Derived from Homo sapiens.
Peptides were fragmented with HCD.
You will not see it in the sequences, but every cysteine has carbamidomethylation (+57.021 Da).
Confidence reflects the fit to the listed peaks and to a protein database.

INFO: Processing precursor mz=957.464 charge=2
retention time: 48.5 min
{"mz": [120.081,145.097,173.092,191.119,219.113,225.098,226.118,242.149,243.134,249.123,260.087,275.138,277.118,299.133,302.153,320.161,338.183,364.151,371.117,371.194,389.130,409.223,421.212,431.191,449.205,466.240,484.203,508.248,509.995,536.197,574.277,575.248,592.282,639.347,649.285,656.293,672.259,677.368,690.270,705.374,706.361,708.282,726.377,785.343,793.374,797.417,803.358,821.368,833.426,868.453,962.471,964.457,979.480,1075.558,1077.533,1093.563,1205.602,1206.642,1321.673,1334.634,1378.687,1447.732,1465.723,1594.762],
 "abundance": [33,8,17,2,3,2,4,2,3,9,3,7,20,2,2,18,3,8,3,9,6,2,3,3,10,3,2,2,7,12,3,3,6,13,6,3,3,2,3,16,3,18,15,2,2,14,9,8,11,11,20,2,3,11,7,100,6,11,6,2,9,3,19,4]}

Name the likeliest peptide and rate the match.
TAFESGDLPQAASHLQEL
Reliability: high, 99%

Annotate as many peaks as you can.
ion	m/z
y(10)	1093.563
immonium F	120.081
int. FE	277.118
y(14)	1465.723
b(7)	708.282
b(3)	320.161
b(2)	173.092
y(6)	726.377
y(7)	797.417
y(5)	639.347
y(8)	868.453
y(11)	1206.642
y(10)-H2O	1075.558
b(4)	449.205
int. FE-CO	249.123
b(8)-H2O	803.358
y(13)	1378.687
y(3)-H2O	371.194
int. FES	364.151
b(8)	821.368
a(2)	145.097
int. PQAASH	592.282
int. ESGD	389.130
y(12)	1321.673
y(15)	1594.762
int. PQ	226.118
int. SHL	338.183
int. AF	219.113
y(14)-H2O	1447.732
b(7)-H2O	690.270
int. SHLQ	466.240
b(4)-H2O	431.191
b(6)-H2O	575.248
y(9)-NH3	979.480
int. SGD	260.087
y(2)-H2O	243.134
int. SH	225.098
b(3)-H2O	302.153
int. LQ	242.149
int. AF-CO	191.119
a(8)	793.374
int. HLQE	508.248